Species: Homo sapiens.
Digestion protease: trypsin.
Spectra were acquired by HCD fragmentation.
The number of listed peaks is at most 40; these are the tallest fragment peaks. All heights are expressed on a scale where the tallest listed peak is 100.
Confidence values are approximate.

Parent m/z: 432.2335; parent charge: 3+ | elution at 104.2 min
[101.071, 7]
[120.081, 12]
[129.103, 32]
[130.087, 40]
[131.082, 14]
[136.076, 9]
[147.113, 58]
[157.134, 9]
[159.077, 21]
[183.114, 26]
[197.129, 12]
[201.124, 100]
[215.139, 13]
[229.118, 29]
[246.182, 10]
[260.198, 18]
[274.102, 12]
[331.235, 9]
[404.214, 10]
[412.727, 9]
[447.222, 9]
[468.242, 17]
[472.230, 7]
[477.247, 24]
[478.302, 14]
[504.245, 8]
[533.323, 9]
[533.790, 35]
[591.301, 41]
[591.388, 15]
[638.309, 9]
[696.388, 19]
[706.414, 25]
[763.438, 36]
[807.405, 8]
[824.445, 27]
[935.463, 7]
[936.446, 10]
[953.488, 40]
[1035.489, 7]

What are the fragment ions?
ion	m/z
imm. Q	101.071
y1-H2O	129.103
y1-NH3	130.087
imm. Y	136.076
y1	147.113
a2	201.124
b2	229.118
y2	246.182
y6-NH3^2	404.214
y6^2	412.727
y7-H2O^2	468.242
y7^2	477.247
y4	533.323
y8^2	533.790
y9^2	591.301
y5	696.388
y6	824.445
y7	953.488

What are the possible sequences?
LDIEQYRMVK, probability 0.99
Likely interfering peptide: TGDLFAIK, charge 2, m/z 432.75; its peaks: b2 159.077, y2 260.198, b3 274.102, y3 331.235, y4 478.302, y5 591.388, y6 706.414, y7 763.438